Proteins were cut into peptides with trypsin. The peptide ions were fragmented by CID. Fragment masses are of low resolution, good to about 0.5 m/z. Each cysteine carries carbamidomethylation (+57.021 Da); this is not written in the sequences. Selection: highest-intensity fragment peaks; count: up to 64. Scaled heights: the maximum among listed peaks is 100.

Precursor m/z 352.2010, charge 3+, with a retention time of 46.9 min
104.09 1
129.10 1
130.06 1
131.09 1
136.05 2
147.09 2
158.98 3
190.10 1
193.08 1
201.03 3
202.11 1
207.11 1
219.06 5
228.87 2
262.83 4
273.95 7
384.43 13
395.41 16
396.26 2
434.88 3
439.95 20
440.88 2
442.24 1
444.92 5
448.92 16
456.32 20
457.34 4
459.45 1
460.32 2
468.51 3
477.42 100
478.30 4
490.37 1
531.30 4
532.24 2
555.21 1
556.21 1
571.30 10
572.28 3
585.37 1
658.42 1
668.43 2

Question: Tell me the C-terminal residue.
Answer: K, lysine.

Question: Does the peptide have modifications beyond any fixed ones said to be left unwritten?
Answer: No modifications to list.

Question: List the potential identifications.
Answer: TGEVHALSIK
Posterior probability: 0.99

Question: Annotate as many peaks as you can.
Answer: y9^2 at 477.42, y8-H2O^2 at 439.95, y8^2 at 448.92, y7^2 at 384.43, y5 at 531.30, b5^2 at 262.83, b2 at 158.98, y4 at 460.32, y5+i at 532.24

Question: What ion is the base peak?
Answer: m/z 477.42 is assigned as y9^2, that is, the last 9 residues (GEVHALSIK), charge 2+.